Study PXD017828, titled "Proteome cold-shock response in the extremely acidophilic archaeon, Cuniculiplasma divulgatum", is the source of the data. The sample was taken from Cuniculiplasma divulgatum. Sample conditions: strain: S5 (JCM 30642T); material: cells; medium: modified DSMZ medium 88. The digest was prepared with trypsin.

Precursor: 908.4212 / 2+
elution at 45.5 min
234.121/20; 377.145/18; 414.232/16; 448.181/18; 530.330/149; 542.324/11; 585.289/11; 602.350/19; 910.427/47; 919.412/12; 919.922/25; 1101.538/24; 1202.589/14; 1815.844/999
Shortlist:
1) IC(+57.02)PNETPEGQNC(+57.02)GLVK (about even)
Observed mass: 1814.828 Da
Labelled peaks:
1101.538 y10+
1202.589 y11+
1815.844 prec+